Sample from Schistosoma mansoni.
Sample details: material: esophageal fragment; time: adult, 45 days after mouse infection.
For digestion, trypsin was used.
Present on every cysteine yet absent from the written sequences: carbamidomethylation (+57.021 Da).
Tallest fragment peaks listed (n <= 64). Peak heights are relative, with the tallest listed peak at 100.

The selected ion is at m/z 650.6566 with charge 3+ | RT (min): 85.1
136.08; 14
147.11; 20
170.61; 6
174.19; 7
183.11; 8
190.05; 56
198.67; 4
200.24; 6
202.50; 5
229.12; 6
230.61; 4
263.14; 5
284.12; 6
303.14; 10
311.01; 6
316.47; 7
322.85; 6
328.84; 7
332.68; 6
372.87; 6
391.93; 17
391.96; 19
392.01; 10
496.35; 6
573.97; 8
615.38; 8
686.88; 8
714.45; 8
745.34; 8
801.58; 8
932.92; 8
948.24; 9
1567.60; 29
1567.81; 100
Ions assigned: [(147.11, "y1"), (615.38, "y5"), (714.45, "y6"), (190.05, "b1"), (303.14, "b2")]
Assignment: [Acetyl]-M[Oxidation]LATEMDLDSAVQQVLK, 0.90
Elemental formula: C82H140N20O30S2; Error: -0.3 ppm; Matched intensity: 23%; Protein match: 40S ribosomal protein S12 (G4VAJ9); Protein positions: 1-17; Precursor neutral mass: 1948.948 Da; Order taken from the database: A3-A11, Q13-L16